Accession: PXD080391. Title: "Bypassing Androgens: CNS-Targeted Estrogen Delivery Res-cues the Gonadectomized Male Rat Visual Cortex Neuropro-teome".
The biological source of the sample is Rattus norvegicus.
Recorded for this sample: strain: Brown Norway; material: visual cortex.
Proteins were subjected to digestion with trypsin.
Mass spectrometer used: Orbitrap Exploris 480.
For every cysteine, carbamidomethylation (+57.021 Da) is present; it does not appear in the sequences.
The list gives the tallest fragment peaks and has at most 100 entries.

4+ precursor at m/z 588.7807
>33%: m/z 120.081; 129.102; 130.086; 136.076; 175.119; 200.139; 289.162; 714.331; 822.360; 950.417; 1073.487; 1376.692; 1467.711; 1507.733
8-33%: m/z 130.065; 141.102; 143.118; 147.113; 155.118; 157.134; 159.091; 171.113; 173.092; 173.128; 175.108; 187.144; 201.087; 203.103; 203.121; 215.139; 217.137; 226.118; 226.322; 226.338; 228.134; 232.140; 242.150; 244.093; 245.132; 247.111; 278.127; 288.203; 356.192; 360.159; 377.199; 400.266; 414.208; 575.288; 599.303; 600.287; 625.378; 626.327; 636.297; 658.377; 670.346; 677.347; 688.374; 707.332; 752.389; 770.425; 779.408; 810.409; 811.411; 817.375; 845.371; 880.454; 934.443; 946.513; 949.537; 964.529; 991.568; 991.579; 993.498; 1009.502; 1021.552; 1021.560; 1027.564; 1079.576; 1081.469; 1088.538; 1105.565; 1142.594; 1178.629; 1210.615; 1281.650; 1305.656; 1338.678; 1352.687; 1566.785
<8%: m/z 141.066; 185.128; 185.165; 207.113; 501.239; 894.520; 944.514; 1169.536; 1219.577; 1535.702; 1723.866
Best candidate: RQEWNMMAYDKELRPDNR (prob. 0.99)
Precursor mass error: +1.6 ppm
Bonds covered: 12 of 17
From protein: Wiskott-Aldrich syndrome protein family member (Wasf3, M0R7F3)
Protein positions: 202-219
Protein's organism: Rattus norvegicus
Explained peaks:
714.331	b5
289.162	y2
1376.692	y11
136.076	Y immonium
175.119	y1
1507.733	y12
1027.564	y8
1305.656	y10
845.371	b6
414.208	b3
159.091	W immonium
817.375	a6
1142.594	y9
600.287	b4
770.425	y6
501.239	y4